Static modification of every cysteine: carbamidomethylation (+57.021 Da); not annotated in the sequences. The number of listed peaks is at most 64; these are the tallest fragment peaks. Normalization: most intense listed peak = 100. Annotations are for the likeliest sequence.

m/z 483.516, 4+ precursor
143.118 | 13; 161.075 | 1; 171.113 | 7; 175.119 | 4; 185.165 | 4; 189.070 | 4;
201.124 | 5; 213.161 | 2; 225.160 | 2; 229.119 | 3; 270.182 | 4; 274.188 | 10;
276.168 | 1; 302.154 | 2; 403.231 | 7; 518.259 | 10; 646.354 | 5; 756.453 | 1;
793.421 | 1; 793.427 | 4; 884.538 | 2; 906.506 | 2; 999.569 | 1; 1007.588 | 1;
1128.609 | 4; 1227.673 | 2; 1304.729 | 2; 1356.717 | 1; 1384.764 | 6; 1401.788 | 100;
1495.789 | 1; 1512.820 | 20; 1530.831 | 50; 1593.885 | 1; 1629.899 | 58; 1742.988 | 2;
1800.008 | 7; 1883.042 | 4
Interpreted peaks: 175.12 is y1, 274.19 is y2, 403.23 is y3, 518.26 is y4, 646.35 is y5, 793.42 is y6, 906.51 is y7, 1304.73 is y10, 1401.79 is y11, 1530.83 is y12, 1629.90 is y13, 1742.99 is y14, 1800.01 is y15, 189.07 is b2, 302.15 is b3, 1384.76 is y11-NH3, 1512.82 is y12-H2O, 161.08 is a2, 143.12 is int. GL-CO, 171.11 is int. GL, 185.17 is int. LV-CO, 201.12 is int. VE-CO, 213.16 is int. LV, 229.12 is int. VE, 270.18 is int. GLV, 276.17 is int. FK, 756.45 is int. PLRELF
Shortlist:
* MGLVEPLRELFKDEVR [99%]
PTMs: none
Formula: C86H143N23O25S
Monoisotopic mass: 1930.0346 Da
Bonds covered: 13 of 15
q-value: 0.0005
Observed mass: 1930.035 Da
Residues the ladder does not order: L7-E9

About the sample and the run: In terms of species, the sample is from Enterobacter cloacae. Conditions of this sample: strain: ATCC 23355; material: cell lysate; extract: streptavidin enrichment of click-labelled proteins. Proteins were proteolysed with trypsin. Spectrometer: Q Exactive Plus. Fragment peaks have been charge-reduced to 1+ wherever their charge could be determined.